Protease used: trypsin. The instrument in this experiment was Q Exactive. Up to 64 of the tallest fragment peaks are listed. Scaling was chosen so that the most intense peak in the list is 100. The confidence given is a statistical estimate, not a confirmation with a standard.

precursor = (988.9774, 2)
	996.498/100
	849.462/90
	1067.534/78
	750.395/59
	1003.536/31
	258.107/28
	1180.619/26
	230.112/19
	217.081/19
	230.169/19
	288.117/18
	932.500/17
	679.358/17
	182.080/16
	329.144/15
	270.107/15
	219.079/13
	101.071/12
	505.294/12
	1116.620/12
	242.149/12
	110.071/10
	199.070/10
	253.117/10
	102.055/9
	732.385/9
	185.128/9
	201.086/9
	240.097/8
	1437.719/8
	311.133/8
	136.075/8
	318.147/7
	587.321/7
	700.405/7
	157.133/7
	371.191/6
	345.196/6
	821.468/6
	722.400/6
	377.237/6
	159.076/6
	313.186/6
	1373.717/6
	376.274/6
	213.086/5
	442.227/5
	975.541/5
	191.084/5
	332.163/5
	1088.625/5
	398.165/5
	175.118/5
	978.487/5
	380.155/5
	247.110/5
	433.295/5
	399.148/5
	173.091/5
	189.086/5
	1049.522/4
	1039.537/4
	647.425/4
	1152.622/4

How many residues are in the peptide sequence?
The peptide has 16 residues.

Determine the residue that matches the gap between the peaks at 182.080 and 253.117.
The peaks are 71.037 apart, matching alanine (A) with residue mass 71.037.

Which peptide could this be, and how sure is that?
[TMT6plex]-FQSSAVM[Oxidation]ALQEASEAY [99%]

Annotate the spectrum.
182.080 y1; 253.117 y2; 377.237 b1; 505.294 b2; 679.358 b4; 750.395 b5; 849.462 b6; 996.498 b7; 1067.534 b8; 1180.619 b9; 1437.719 b11; 732.385 b5-18; 932.500 b7-64; 978.487 b7-18; 1003.536 b8-64; 1049.522 b8-18; 1116.620 b9-64; 1373.717 b11-64; 722.400 a5; 821.468 a6; 1039.537 a8; 1152.622 a9; 157.133 int AL-28; 159.076 int SA; 173.091 int EA-28; 185.128 int AL; 189.086 int SE-28; 191.084 int M[Oxidation]A-28; 199.070 int SE-18; 201.086 int EA; 217.081 int SE; 219.079 int M[Oxidation]A; 230.112 int QE-28; 240.097 int QE-18; 242.149 int LQ; 247.110 int VM[Oxidation]; 258.107 int QE; 270.107 int EAS-18; 288.117 int EAS; 311.133 int QEA-18; 313.186 int ALQ; 318.147 int AVM[Oxidation]; 329.144 int QEA; 332.163 int M[Oxidation]AL; 371.191 int LQE; 442.227 int ALQE; 101.071 imm(Q); 102.055 imm(E); 136.075 imm(Y); 230.169 intact tag